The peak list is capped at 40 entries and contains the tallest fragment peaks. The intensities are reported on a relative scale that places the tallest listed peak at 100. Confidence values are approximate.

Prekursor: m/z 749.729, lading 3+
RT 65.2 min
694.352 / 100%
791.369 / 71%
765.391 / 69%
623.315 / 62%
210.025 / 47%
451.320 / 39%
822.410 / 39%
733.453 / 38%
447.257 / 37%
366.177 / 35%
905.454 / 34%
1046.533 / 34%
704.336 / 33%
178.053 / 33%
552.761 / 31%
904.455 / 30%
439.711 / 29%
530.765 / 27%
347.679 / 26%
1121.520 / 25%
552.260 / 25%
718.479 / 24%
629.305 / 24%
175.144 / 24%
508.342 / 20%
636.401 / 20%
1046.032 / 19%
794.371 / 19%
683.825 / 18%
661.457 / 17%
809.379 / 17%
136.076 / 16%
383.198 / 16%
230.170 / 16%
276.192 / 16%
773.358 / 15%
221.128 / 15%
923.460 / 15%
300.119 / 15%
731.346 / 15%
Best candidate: [TMTpro]-RLGC[Carbamidomethyl]EEMEGYGPLK[TMTpro] (prob. 90%)
Modifications: a TMTpro tag on the N-terminus, carbamidomethylation on C4 and a TMTpro tag on K14
Chemical formula: C85[13C]14H161N21[15N]4O29S2
Calculated monoisotopic mass: 2246.1685 Da
Stretches of unproven order: R1-G9, P12-L13
Fragment matches: 136.076 is Y immonium; 451.320 is y1; 661.457 is y3; 683.825 is b9(2+); 718.479 is y4

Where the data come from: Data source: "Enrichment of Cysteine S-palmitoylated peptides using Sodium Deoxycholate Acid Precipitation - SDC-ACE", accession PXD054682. The study's record names Acyrthosiphon pisum and Mus musculus. Sample conditions: material: tissue membrane protein fraction (pooled TMT mix of six tissues); tmt channels: kidney, heart, brain, liver, brown adipose tissue, white adipose tissue (2 replicates each), tissue mixture; extract: SDC-ACE enriched de-palmitoylated peptides; method: TMTpro labelling, high pH RP fractionation, Orbitrap Exploris 480, HCD; fraction: high pH fraction 05. The digesting enzyme was trypsin. Fragmented by HCD.